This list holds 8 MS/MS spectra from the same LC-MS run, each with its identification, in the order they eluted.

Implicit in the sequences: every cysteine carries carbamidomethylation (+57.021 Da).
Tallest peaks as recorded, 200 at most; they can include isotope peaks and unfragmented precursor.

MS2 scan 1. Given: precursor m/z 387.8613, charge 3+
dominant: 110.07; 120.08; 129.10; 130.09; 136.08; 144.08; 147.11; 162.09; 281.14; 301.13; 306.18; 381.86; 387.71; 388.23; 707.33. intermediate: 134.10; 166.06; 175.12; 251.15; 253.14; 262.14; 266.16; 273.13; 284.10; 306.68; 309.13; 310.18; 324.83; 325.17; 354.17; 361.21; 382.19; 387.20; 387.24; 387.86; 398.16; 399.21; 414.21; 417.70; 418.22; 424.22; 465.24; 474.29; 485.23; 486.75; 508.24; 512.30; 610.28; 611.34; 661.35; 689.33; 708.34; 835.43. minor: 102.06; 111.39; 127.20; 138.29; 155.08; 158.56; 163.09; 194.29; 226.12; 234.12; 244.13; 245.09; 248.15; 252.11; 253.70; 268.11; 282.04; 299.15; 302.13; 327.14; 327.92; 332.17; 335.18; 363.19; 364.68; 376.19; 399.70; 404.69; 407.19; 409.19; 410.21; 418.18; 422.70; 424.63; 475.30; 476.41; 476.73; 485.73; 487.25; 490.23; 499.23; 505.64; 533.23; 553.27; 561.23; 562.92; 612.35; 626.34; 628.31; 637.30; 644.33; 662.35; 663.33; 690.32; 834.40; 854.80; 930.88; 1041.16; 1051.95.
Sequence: [Acetyl]-FHKPGENYK
P(correct): 99%
PTMs: acetylation on the N-terminus | Matched intensity: 56% | Protein's organism: Homo sapiens | Observed mass: 1160.562 Da | Residues the ladder does not order: none
Annotation: 102.06 [E immonium], 110.07 [H immonium], 120.08 [F immonium], 129.10 [y1-H2O], 130.09 [y1-NH3], 136.08 [Y immonium], 147.11 [y1], 162.09 [a1], 163.09 [a1 iso1], 266.16 [int(HK)], 299.15 [a2], 309.13 [b2-H2O], 310.18 [y2], 324.83 [y8+++], 325.17 [y8+++ iso1], 327.14 [b2], 354.17 [y6++], 381.86 [p-H2O+++], 382.19 [p-H2O+++ iso1], 387.86 [p+++], 407.19 [y3-NH3], 417.70 [b7-H2O++], 418.22 [y7++], 424.22 [y3], 486.75 [y8++], 487.25 [y8++ iso1], 499.23 [b8-H2O++], 508.24 [b8++], 553.27 [y4], 561.23 [int(PGENY)], 610.28 [y5], 689.33 [y6-H2O], 707.33 [y6], 708.34 [y6 iso1], 835.43 [y7]

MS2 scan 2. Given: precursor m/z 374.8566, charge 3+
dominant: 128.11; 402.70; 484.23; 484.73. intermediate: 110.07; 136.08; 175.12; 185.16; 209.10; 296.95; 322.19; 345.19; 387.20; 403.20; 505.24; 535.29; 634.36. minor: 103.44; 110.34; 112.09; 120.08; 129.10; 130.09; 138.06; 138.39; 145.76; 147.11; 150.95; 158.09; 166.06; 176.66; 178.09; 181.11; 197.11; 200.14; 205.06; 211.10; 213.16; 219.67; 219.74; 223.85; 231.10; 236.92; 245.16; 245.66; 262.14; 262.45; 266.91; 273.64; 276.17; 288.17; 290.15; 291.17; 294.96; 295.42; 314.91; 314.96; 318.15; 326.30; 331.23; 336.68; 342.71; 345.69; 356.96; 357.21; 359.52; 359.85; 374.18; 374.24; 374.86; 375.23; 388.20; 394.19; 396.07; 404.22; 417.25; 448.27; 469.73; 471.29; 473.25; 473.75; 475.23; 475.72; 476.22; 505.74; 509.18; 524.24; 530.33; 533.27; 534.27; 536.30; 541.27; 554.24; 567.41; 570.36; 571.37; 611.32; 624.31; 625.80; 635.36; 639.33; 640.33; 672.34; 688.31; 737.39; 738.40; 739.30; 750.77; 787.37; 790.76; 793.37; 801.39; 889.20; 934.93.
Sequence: [Acetyl]-IYDREQTR
P(correct): 99%
PTMs: acetylation on the N-terminus | Matched intensity: 53% | Protein's organism: Homo sapiens | Observed mass: 1121.548 Da | Residues the ladder does not order: none
Annotation: 112.09 [R-NH3 immonium], 128.11 [a1], 136.08 [Y immonium], 158.09 [y1-NH3], 175.12 [y1], 276.17 [y2], 291.17 [a2], 345.19 [y5++], 345.69 [y5++ iso1], 374.86 [p+++], 387.20 [y3-NH3], 388.20 [y3-NH3 iso1], 394.19 [y6-NH3++], 402.70 [y6++], 403.20 [y6++ iso1], 404.22 [y3], 475.23 [y7-H2O++], 475.72 [y7-NH3++], 476.22 [y7-NH3++ iso1], 484.23 [y7++], 484.73 [y7++ iso1], 533.27 [y4], 534.27 [y4 iso1], 672.34 [y5-NH3], 787.37 [y6-NH3]

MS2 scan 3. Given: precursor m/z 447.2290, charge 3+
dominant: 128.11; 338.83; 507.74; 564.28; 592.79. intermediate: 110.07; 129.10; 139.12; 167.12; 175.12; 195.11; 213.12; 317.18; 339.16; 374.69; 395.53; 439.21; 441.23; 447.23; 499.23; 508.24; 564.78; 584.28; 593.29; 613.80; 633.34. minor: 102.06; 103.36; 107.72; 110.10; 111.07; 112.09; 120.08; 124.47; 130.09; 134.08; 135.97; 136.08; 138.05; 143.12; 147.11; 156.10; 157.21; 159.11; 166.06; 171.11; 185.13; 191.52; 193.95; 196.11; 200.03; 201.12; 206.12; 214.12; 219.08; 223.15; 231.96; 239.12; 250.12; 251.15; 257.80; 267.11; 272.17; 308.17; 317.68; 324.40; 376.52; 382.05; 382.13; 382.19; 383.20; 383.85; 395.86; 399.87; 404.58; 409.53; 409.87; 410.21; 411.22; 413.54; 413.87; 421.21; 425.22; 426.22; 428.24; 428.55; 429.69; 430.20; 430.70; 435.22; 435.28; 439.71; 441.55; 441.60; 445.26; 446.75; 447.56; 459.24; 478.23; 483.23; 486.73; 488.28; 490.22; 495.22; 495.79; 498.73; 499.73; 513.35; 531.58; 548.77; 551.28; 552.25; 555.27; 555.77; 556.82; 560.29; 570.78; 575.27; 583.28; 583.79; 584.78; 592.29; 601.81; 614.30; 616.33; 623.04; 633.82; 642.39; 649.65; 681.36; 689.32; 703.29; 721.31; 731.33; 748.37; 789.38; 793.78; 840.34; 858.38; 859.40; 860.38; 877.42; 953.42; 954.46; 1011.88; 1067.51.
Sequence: [Acetyl]-LGIHEDSTNRR
P(correct): 99%
PTMs: acetylation on the N-terminus | Matched intensity: 77% | Protein's organism: Homo sapiens | Observed mass: 1338.665 Da | Residues the ladder does not order: S7-T8, N9-R10
Annotation: 102.06 [E immonium], 110.07 [H immonium], 111.07 [H immonium iso1], 112.09 [R-NH3 immonium], 128.11 [a1], 143.12 [int(GI-CO)], 156.10 [b1], 171.11 [int(GI)], 175.12 [y1], 185.13 [a2], 195.11 [b2-H2O], 196.11 [b2-H2O iso1], 213.12 [b2], 214.12 [b2 iso1], 223.15 [int(IH-CO)], 239.12 [int(HE-CO)], 251.15 [int(IH)], 267.11 [int(HE)], 308.17 [y5-H2O++], 317.18 [y5++], 317.68 [y5++ iso1], 338.83 [y8+++], 339.16 [y8+++ iso1], 374.69 [y6++], 376.52 [y9+++], 382.13 [int(HED)], 395.53 [y10+++], 395.86 [y10+++ iso1], 428.24 [y3-NH3], 430.20 [y7-H2O++], 430.70 [y7-H2O++ iso1], 439.21 [y7++], 439.71 [y7++ iso1], 441.23 [p-H2O+++], 445.26 [y3], 447.23 [p+++], 447.56 [p+++ iso1], 495.22 [int(IHED)], 498.73 [y8-H2O++], 499.23 [y8-NH3++], 499.73 [y8-NH3++ iso1], 507.74 [y8++], 508.24 [y8++ iso1], 555.27 [y9-H2O++], 555.77 [y9-NH3++], 564.28 [y9++], 564.78 [y9++ iso1], 583.28 [b10++], 583.79 [y10-H2O++], 584.28 [y10-NH3++], 584.78 [y10-NH3++ iso1], 592.79 [y10++], 593.29 [y10++ iso1], 633.34 [y5], 748.37 [y6], 859.40 [y7-H2O], 860.38 [y7-NH3], 877.42 [y7]

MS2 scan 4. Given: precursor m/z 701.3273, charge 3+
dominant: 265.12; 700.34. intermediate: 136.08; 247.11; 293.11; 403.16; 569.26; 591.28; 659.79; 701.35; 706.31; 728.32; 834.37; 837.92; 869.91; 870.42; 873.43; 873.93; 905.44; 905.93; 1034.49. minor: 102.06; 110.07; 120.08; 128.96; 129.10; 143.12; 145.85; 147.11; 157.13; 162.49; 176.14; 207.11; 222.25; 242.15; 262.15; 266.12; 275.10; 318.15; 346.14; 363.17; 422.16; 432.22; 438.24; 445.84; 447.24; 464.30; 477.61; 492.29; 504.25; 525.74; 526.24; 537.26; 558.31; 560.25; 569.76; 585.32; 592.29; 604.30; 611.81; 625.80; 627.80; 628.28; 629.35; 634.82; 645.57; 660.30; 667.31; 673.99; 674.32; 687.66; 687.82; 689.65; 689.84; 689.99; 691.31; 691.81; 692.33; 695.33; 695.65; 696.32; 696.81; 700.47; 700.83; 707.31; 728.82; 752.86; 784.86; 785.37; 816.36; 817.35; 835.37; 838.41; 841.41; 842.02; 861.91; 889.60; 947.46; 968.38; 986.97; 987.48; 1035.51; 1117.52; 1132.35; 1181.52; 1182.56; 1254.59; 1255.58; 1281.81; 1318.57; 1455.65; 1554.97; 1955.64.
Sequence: EYAGLLHHM[Oxidation]SLQDSGGQSR
P(correct): 99%
PTMs: oxidation on M9 | Matched intensity: 61% | Protein's organism: Homo sapiens | Observed mass: 2100.960 Da | Residues the ladder does not order: G16-Q17, S18-R19
Annotation: 102.06 [a1], 110.07 [H immonium], 136.08 [Y immonium], 262.15 [y2], 265.12 [a2], 266.12 [a2 iso1], 275.10 [b2-H2O], 293.11 [b2], 346.14 [b3-H2O], 403.16 [b4-H2O], 422.16 [int(HHM[Oxidation])], 447.24 [y4], 504.25 [y5], 525.74 [b9-H2O++], 526.24 [b9-H2O++ iso1], 569.26 [b10-H2O++], 591.28 [y6], 592.29 [y6 iso1], 625.80 [b11-H2O++], 634.82 [b11++], 659.79 [y12++], 660.30 [y12++ iso1], 689.84 [b12-H2O++], 695.33 [p-H2O+++], 695.65 [p-H2O+++ iso1], 696.32 [y13-CH4SO++], 706.31 [y7], 707.31 [y7 iso1], 728.32 [y13++], 728.82 [y13++ iso1], 752.86 [y14-CH4SO++], 784.86 [y14++], 785.37 [y14++ iso1], 816.36 [y8-H2O], 817.35 [y8-NH3], 834.37 [y8], 835.37 [y8 iso1], 837.92 [y16-CH4SO++], 838.41 [y16-CH4SO++ iso1], 841.41 [y15++], 869.91 [y16++], 870.42 [y16++ iso1], 873.43 [y17-CH4SO++], 873.93 [y17-CH4SO++ iso1], 905.44 [y17++], 905.93 [y17++ iso1], 947.46 [y9], 986.97 [y18++], 987.48 [y18++ iso1], 1034.49 [y10], 1117.52 [y11-CH4SO], 1181.52 [y11], 1318.57 [y12], 1455.65 [y13]

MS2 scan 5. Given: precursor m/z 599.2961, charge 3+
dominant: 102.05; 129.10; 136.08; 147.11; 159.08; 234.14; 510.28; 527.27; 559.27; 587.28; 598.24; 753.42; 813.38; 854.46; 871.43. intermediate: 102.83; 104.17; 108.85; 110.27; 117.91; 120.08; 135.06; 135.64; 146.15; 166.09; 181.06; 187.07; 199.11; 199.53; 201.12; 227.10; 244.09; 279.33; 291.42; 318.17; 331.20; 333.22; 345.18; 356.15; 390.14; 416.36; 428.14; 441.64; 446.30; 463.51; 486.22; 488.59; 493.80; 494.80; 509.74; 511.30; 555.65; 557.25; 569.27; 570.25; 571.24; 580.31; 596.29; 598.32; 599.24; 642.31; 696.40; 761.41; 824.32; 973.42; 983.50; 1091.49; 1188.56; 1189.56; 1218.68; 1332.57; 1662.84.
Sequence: DANKGTPEETGSYLVSK
P(correct): 99%
PTMs: none | Matched intensity: 43% | Protein's organism: Homo sapiens | Observed mass: 1794.866 Da | Residues the ladder does not order: D1-A2, N3-G5, P7-E8, S12-Y13
Annotation: 102.05 [E immonium], 129.10 [y1-H2O], 136.08 [Y immonium], 147.11 [y1], 159.08 [a2], 187.07 [b2], 234.14 [y2], 333.22 [y3], 356.15 [int(PEE)], 446.30 [y4], 486.22 [b5], 569.27 [b6-H2O], 570.25 [b6-NH3], 587.28 [b6], 596.29 [y11-H2O++], 696.40 [y6], 753.42 [y7], 813.38 [b8], 854.46 [y8], 983.50 [y9], 1332.57 [b13-H2O], 1662.84 [y16-H2O]

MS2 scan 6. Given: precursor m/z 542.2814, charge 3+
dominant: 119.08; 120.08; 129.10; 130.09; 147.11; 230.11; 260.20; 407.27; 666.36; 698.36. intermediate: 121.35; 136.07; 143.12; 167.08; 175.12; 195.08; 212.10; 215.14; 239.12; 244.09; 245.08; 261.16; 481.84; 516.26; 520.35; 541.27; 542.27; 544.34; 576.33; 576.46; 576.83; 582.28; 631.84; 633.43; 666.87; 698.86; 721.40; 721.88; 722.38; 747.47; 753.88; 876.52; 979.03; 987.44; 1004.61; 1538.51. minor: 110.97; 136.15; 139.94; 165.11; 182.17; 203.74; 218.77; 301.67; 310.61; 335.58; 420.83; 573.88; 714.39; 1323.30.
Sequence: TQDEM[Oxidation]KENIIFLK
P(correct): 99%
PTMs: oxidation on M5 | Matched intensity: 63% | Protein's organism: Homo sapiens | Observed mass: 1623.822 Da | Residues the ladder does not order: T1-Q2, D3-E4
Annotation: 120.08 [F immonium], 129.10 [y1-H2O], 130.09 [y1-NH3], 147.11 [y1], 212.10 [b2-H2O], 230.11 [b2], 244.09 [int(QD)], 245.08 [int(DE)], 260.20 [y2], 261.16 [int(IF)], 407.27 [y3], 520.35 [y4], 576.33 [y9++], 576.83 [y9++ iso1], 631.84 [y10-H2O++], 633.43 [y5], 666.36 [y11-CH4SO++], 666.87 [y11-CH4SO++ iso1], 698.36 [y11++], 698.86 [y11++ iso1], 747.47 [y6], 753.88 [y12-NH3++], 876.52 [y7], 1004.61 [y8]

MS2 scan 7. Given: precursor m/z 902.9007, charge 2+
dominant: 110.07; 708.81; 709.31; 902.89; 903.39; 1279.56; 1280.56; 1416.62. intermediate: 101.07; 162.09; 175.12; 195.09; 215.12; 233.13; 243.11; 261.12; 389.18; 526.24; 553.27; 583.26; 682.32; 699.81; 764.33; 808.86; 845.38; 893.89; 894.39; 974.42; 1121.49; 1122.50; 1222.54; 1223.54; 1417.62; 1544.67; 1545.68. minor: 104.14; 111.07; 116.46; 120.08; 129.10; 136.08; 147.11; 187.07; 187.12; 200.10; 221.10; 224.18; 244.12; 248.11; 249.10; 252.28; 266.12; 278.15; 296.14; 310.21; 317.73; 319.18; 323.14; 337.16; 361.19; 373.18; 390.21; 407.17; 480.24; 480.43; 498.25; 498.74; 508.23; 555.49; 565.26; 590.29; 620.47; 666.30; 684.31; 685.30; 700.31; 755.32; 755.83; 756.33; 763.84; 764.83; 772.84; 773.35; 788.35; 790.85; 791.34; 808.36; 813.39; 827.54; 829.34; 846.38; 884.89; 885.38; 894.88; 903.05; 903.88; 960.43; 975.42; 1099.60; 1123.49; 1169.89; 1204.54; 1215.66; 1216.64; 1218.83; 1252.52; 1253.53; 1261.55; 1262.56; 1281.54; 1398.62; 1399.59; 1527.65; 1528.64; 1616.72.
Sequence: [Acetyl]-FAQHGTFEYEYSQR
P(correct): 99%
PTMs: acetylation on the N-terminus | Matched intensity: 88% | Protein's organism: Homo sapiens | Observed mass: 1803.787 Da | Residues the ladder does not order: S12-Q13
Annotation: 101.07 [Q immonium], 110.07 [H immonium], 111.07 [H immonium iso1], 120.08 [F immonium], 136.08 [Y immonium], 162.09 [a1], 175.12 [y1], 195.09 [int(HG)], 200.10 [int(AQ)], 233.13 [a2], 243.11 [b2-H2O], 244.12 [b2-H2O iso1], 261.12 [b2], 266.12 [int(QH)], 323.14 [int(QHG)], 337.16 [int(AQH)], 361.19 [a3], 373.18 [y3-NH3], 389.18 [b3], 390.21 [y3], 498.25 [a4], 508.23 [b4-H2O], 526.24 [b4], 553.27 [y4], 583.26 [b5], 666.30 [b6-H2O], 682.32 [y5], 684.31 [b6], 699.81 [y11-H2O++], 700.31 [y11-H2O++ iso1], 708.81 [y11++], 709.31 [y11++ iso1], 763.84 [y12-H2O++], 764.33 [y12-NH3++], 764.83 [y12-NH3++ iso1], 772.84 [y12++], 773.35 [y12++ iso1], 808.36 [y13++], 808.86 [y13++ iso1], 845.38 [y6], 846.38 [y6 iso1], 893.89 [p-H2O++], 894.39 [p-H2O++ iso1], 902.89 [p++], 903.39 [p++ iso1], 960.43 [b8], 974.42 [y7], 975.42 [y7 iso1], 1121.49 [y8], 1122.50 [y8 iso1], 1222.54 [y9], 1223.54 [y9 iso1], 1252.52 [b10], 1253.53 [b10 iso1], 1261.55 [y10-H2O], 1262.56 [y10-H2O iso1], 1279.56 [y10], 1280.56 [y10 iso1], 1398.62 [y11-H2O], 1399.59 [y11-NH3], 1416.62 [y11], 1417.62 [y11 iso1], 1527.65 [y12-NH3], 1528.64 [y12-NH3 iso1], 1544.67 [y12], 1545.68 [y12 iso1]

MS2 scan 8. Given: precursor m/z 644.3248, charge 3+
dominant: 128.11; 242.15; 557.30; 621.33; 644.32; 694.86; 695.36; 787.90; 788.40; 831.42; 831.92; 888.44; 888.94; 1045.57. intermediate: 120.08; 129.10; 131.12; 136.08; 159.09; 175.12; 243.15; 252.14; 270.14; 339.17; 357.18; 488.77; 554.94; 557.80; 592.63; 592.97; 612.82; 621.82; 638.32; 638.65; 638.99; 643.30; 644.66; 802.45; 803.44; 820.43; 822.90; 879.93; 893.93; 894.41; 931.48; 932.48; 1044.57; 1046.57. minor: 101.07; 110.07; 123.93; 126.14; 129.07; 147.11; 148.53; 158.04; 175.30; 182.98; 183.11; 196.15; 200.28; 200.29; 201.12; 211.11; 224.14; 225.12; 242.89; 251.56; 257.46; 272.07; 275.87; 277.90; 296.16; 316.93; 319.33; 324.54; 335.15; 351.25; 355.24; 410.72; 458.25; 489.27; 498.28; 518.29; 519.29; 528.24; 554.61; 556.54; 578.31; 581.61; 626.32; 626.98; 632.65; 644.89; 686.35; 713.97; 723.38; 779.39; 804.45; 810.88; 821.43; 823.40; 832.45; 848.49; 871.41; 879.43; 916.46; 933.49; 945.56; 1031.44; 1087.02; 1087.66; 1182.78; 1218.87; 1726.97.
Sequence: [Acetyl]-LNSWFQHRPPGAPPER
P(correct): 99%
PTMs: acetylation on the N-terminus | Matched intensity: 63% | Protein's organism: Homo sapiens | Observed mass: 1929.953 Da | Residues the ladder does not order: P10-E15
Annotation: 101.07 [Q immonium], 110.07 [H immonium], 120.08 [F immonium], 128.11 [a1], 129.07 [int(GA)], 159.09 [W immonium], 175.12 [y1], 242.15 [a2], 243.15 [a2 iso1], 252.14 [b2-H2O], 270.14 [b2], 339.17 [b3-H2O], 357.18 [b3], 410.72 [y8++], 488.77 [y9++], 489.27 [y9++ iso1], 554.61 [y14+++], 554.94 [y14+++ iso1], 557.30 [y10++], 557.80 [y10++ iso1], 592.63 [y15+++], 592.97 [y15+++ iso1], 612.82 [y11-NH3++], 621.33 [y11++], 621.82 [y11++ iso1], 638.32 [p-H2O+++], 638.65 [p-NH3+++], 638.99 [p-NH3+++ iso1], 686.35 [y12-NH3++], 694.86 [y12++], 695.36 [y12++ iso1], 723.38 [y7], 779.39 [y13-NH3++], 787.90 [y13++], 788.40 [y13++ iso1], 820.43 [y8], 821.43 [y8 iso1], 822.90 [y14-NH3++], 823.40 [y14-NH3++ iso1], 831.42 [y14++], 831.92 [y14++ iso1], 879.43 [y15-H2O++], 879.93 [y15-H2O++ iso1], 888.44 [y15++], 888.94 [y15++ iso1]

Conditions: The sample was sourced from Homo sapiens. The sample was digested using trypsin. Method used for fragmentation: HCD.